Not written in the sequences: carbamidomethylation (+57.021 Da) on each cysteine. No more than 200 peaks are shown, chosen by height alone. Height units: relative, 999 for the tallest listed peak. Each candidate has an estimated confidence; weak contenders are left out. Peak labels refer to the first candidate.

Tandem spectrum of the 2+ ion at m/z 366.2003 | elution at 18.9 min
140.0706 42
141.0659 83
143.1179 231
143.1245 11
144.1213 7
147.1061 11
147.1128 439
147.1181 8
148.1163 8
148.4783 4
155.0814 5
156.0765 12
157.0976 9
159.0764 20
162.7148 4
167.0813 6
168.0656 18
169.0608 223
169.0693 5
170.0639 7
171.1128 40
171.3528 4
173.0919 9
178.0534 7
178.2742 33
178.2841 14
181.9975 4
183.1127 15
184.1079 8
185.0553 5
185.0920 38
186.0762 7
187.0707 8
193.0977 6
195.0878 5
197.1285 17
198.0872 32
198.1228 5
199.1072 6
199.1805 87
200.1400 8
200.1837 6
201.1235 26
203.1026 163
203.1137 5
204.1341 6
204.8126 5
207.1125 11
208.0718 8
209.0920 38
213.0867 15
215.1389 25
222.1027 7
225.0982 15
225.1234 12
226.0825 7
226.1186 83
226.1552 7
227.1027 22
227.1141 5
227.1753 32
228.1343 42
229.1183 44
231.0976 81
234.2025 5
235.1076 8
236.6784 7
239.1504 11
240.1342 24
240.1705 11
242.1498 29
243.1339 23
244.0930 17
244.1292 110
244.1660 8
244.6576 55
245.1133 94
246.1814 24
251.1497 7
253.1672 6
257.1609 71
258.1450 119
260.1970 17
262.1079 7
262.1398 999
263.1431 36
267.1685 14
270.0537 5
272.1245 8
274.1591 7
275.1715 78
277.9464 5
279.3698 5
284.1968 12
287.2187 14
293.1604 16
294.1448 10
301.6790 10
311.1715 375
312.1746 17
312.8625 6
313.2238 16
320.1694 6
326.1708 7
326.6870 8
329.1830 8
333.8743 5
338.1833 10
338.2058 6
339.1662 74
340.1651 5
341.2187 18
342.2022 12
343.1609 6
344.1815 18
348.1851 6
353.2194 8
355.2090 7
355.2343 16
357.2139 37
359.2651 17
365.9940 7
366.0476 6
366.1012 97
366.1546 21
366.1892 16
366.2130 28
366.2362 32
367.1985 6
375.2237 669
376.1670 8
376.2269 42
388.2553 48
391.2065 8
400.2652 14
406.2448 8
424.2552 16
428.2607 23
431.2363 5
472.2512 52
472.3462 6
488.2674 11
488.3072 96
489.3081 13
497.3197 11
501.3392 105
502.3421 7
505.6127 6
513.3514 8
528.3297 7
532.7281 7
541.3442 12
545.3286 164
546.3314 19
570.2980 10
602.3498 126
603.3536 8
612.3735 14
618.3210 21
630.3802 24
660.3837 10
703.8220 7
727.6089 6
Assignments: 143.1179 (GL-CO internal); 144.1213 (GL-CO internal isotope); 147.1128 (y1); 148.1163 (y1 isotope); 159.0764 (a2); 169.0608 (b2-H2O); 170.0639 (b2-H2O isotope); 171.1128 (GL internal); 187.0707 (b2); 199.1805 (LI-CO internal); 200.1837 (LI-CO internal isotope); 201.1235 (ID-CO internal); 226.0825 (b3-H2O); 227.1753 (LI internal); 228.1343 (GGL internal); 229.1183 (ID internal); 244.0930 (b3); 244.1292 (y2-H2O); 244.6576 (y4++); 245.1133 (y2-NH3); 262.1398 (y2); 263.1431 (y2 isotope); 284.1968 (GLI internal); 301.6790 (y6++); 339.1662 (b4-H2O); 341.2187 (GGLI internal); 342.2022 (LID internal); 357.2139 (y3-H2O); 375.2237 (y3); 376.2269 (y3 isotope); 488.3072 (y4); 489.3081 (y4 isotope); 545.3286 (y5); 546.3314 (y5 isotope); 602.3498 (y6); 603.3536 (y6 isotope)
Top candidate: EGGLIDK, 99%
Modifications: none; Calculated monoisotopic mass: 730.3861 Da; Precursor error: -0.1 ppm; Share of listed intensity explained: 59%; Bond coverage: 6 of 6; Neutral mass: 730.386 Da

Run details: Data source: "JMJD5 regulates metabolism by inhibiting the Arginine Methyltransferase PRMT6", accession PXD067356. Species in the dataset: Homo sapiens and Mus musculus. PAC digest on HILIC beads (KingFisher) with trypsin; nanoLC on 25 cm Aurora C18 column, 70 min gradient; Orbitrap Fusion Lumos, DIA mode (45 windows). Conditions of this sample: genotype: JMJD5 catalytically dead mutant. Digest: trypsin. Which instrument and fragmentation? Orbitrap Fusion Lumos and HCD.